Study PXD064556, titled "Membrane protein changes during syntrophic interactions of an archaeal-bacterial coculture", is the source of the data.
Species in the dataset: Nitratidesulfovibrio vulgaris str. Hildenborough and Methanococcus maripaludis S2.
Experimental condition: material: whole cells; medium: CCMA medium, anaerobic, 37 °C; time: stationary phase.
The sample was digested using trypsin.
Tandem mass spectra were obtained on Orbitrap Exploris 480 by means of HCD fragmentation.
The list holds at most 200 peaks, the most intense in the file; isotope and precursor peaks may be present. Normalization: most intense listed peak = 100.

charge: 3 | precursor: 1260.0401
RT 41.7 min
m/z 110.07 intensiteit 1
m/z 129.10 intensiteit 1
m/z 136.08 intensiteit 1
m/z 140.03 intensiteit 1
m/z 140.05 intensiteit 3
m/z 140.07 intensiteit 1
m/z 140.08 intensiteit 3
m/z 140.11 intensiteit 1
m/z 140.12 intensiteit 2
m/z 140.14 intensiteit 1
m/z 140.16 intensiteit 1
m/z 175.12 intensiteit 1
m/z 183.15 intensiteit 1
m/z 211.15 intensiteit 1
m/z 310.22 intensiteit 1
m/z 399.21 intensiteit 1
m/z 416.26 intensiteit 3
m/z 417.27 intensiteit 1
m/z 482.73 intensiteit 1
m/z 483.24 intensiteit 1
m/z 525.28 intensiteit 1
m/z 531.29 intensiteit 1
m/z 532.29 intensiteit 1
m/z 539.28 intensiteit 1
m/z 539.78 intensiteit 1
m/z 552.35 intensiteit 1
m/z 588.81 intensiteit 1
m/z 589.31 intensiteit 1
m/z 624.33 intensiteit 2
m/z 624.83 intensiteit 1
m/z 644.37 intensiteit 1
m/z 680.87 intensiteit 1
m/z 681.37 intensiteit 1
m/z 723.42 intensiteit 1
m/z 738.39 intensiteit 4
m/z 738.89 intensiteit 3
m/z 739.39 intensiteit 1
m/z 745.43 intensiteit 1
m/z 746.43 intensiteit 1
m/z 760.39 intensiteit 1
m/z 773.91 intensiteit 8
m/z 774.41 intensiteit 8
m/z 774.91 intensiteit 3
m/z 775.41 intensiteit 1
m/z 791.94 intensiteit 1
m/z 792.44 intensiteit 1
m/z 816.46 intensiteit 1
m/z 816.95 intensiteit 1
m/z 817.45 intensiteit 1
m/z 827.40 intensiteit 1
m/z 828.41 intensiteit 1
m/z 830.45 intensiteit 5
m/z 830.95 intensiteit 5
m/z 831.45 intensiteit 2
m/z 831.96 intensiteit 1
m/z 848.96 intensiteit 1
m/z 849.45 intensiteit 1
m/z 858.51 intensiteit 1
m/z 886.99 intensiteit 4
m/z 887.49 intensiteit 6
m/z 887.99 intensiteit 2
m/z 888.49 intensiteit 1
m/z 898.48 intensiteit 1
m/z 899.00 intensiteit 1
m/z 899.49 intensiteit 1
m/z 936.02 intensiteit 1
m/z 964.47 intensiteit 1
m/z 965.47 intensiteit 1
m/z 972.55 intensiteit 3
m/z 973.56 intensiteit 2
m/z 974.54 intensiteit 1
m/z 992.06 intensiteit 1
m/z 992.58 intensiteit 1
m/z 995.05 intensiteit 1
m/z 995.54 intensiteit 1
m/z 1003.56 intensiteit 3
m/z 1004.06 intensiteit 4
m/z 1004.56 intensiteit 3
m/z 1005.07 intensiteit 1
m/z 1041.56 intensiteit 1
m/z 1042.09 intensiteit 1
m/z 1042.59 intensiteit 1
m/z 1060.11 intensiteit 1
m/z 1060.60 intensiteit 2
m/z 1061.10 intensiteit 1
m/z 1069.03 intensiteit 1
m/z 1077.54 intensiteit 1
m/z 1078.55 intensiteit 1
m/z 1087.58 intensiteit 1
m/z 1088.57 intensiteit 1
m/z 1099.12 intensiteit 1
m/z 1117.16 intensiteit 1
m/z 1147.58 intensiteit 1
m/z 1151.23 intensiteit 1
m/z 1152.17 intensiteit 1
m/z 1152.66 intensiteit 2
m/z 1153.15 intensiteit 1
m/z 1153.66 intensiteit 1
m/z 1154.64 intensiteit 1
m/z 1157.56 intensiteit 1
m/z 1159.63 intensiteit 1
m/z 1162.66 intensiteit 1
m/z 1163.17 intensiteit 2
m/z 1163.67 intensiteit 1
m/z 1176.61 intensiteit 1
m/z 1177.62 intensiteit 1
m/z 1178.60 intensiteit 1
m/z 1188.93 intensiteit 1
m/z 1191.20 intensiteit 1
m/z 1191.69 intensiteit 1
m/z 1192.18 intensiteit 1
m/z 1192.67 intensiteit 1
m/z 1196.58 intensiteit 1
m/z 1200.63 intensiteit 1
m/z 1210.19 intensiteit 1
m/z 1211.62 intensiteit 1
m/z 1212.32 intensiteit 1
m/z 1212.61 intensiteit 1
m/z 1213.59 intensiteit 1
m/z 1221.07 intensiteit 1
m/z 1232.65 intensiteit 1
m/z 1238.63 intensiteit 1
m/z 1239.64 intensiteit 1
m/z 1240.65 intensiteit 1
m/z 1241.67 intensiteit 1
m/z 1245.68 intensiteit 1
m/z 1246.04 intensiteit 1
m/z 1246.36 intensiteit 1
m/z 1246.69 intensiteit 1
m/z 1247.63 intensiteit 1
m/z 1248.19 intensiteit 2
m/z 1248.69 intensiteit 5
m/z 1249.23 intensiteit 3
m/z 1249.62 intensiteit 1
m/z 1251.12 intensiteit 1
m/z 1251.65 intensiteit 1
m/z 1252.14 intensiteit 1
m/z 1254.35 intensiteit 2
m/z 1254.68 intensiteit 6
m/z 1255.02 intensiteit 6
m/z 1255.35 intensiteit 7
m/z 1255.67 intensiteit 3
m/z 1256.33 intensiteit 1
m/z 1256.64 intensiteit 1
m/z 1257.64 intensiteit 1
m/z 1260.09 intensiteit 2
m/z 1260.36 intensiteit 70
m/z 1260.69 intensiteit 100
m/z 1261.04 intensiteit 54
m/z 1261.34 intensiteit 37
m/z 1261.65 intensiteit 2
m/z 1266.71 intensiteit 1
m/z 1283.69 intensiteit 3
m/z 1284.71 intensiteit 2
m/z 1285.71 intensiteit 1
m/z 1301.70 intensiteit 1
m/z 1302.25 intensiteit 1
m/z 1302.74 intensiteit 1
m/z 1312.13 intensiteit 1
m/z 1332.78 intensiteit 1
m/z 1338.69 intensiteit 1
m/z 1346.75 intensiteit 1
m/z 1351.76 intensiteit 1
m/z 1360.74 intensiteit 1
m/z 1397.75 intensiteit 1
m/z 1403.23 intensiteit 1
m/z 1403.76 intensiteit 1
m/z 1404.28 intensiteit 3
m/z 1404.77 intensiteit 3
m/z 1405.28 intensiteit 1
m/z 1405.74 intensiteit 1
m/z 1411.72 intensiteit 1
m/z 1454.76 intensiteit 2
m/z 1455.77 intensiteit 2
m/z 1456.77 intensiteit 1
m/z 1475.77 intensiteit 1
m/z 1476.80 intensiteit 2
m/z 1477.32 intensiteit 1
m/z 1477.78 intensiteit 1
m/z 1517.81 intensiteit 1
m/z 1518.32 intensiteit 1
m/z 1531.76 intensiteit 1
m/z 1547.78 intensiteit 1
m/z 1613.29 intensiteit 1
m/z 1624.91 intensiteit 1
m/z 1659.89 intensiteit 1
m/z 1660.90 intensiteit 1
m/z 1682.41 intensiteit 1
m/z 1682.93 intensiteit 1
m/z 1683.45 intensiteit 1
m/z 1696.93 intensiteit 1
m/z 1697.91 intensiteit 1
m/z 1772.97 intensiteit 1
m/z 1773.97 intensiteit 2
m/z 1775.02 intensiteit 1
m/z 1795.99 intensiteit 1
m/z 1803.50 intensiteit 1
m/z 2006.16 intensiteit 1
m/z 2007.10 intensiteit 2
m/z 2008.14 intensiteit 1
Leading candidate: ANGREAVEHIVALDAILPIVNKGNPVDNLTIDQLR
Probability: 0.99
Mods: none
Elemental formula: C165H277N49O52
Calculated monoisotopic mass: 3777.0537 Da
Precursor mass error: +11.8 ppm
Intensity explained: 32%
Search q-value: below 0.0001
From protein: Phosphate-binding protein (pstS, Q728X5)
Protein's organism: Nitratidesulfovibrio vulgaris
Neutral mass: 3777.098 Da
Assignments: 774.41 [b15²⁺+i], 773.91 [b15²⁺], 1255.35 [prec-NH3³⁺+3i], 1255.02 [prec-NH3³⁺+2i], 887.49 [b17²⁺+i], 1254.68 [prec-NH3³⁺+i], 830.95 [b16²⁺+i], 830.45 [b16²⁺], 1248.69 [b24²⁺+i], 1004.06 [y18²⁺+i], 738.39 [b14²⁺], 886.99 [b17²⁺], 972.55 [y8], 1004.56 [y18²⁺+2i], 1003.56 [y18²⁺], 416.26 [y3], 1283.69 [y11], 774.91 [b15²⁺+2i], 738.89 [b14²⁺+i], 1404.28 [b27²⁺+i], 1404.77 [b27²⁺+2i], 1454.76 [y13], 831.45 [b16²⁺+2i], 1284.71 [y11+i], 887.99 [b17²⁺+2i], 1455.77 [y13+i], 973.56 [y8+i], 1248.19 [b24²⁺], 624.33 [b12²⁺], 1773.97 [b17+i], 1254.35 [prec-NH3³⁺], 1163.17 [b22²⁺+i], 175.12 [y1], 1475.77 [b14], 588.81 [b11²⁺], 624.83 [b12²⁺+i], 482.73 [b9²⁺], 827.40 [b8], 680.87 [b13²⁺], 1405.28 [b27²⁺+3i], 792.44 [y14²⁺+i], 1403.76 [b27²⁺], 1077.54 [b10], 1163.67 [b22²⁺+2i], 1060.11 [y19²⁺], 739.39 [b14²⁺+2i], 1162.66 [b22²⁺], 1177.62 [b11+i], 681.37 [b13²⁺+i], 1176.61 [b11], 1772.97 [b17], 745.43 [y6], 589.31 [b11²⁺+i], 1087.58 [y9], 1152.17 [y21²⁺], 888.49 [b17²⁺+3i], 1285.71 [y11+2i], 539.28 [b10²⁺], 775.41 [b15²⁺+3i], 1078.55 [b10+i], 531.29 [y4], 849.45 [y15²⁺+i], 552.35 [internal PIVNK], 1456.77 [y13+2i], 1696.93 [y15], 1397.75 [y12], 848.96 [y15²⁺], 992.06 [b19²⁺], 791.94 [y14²⁺], 1005.07 [y18²⁺+3i], 1247.63 [b12], 1360.74 [b13], 644.37 [y5], 964.47 [b9], 110.07 [immonium H], 898.48 [y16²⁺], 1660.90 [b16+i], 1088.57 [y9+i], 539.78 [b10²⁺+i], 1191.20 [b23²⁺], 211.15 [internal LP], 183.15 [internal LP-CO], 995.05 [y18-NH3²⁺], 746.43 [y6+i], 417.27 [y3+i], 1659.89 [b16], 483.24 [b9²⁺+i], 399.21 [b4], 965.47 [b9+i], 858.51 [y7], 1795.99 [y16], 310.22 [internal PIV]